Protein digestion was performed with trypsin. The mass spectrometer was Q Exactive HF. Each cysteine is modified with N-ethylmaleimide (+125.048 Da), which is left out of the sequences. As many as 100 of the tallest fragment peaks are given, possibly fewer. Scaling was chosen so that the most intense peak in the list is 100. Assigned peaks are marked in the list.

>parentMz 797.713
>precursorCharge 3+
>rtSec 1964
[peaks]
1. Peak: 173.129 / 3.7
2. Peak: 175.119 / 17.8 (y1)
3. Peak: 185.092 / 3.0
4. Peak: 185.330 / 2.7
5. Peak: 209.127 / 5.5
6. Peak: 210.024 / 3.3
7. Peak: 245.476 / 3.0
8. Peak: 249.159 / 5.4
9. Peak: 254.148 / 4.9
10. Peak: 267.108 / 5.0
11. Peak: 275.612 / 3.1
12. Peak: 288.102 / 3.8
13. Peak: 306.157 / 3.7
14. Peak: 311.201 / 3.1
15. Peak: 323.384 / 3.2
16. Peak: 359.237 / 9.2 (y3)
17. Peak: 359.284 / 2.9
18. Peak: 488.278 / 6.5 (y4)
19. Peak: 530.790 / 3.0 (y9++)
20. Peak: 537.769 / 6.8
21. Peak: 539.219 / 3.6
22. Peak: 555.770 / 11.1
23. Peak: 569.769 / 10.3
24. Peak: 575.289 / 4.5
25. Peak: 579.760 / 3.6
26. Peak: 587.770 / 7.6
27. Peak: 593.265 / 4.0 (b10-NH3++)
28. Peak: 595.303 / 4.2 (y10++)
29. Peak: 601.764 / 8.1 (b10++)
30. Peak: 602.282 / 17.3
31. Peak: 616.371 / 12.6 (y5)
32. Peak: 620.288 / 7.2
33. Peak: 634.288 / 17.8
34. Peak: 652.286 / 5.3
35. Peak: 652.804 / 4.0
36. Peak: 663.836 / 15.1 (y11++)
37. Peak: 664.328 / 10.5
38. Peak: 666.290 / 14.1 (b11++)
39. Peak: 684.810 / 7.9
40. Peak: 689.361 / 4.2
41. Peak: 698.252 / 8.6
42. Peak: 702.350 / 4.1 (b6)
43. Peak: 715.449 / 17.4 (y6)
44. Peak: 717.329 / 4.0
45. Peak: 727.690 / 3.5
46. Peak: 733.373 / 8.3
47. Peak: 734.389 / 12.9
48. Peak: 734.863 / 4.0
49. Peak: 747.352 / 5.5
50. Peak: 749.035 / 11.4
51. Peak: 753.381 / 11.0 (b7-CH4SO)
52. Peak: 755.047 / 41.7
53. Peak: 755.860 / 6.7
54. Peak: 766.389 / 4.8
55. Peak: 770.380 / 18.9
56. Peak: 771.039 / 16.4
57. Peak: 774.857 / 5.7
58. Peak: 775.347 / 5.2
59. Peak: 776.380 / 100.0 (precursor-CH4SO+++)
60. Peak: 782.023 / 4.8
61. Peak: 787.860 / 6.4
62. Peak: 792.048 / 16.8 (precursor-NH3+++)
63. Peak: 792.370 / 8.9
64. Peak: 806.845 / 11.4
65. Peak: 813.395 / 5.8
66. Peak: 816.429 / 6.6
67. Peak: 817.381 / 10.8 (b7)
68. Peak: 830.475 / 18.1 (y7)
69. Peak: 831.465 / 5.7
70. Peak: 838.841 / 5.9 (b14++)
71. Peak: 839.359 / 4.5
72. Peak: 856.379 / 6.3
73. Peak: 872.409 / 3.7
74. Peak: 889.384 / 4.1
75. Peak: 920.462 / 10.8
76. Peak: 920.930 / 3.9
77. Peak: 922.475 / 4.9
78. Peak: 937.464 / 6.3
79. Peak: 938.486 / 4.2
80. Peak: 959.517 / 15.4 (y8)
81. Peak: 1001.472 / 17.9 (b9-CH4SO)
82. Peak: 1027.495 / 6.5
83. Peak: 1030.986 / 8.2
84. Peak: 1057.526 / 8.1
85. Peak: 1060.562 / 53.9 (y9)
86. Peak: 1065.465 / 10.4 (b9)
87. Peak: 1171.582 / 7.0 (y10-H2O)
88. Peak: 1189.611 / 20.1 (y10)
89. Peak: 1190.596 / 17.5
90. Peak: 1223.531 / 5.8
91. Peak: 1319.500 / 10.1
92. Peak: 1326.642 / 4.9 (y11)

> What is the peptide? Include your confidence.
- LGLM[Oxidation]RDDTM[Oxidation]HETEDVKEAIR (0.99)

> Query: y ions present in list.
y1, y3, y4, y5, y6, y7, y8, y9, y10 and y11.

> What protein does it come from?
Cytochrome b-c1 complex subunit 7 (Uqcrb, K3W4V0), residues 30 to 49.

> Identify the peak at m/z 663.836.
m/z 663.836, ion y11++, the last 11 residues (HETEDVKEAIR), charge 2+.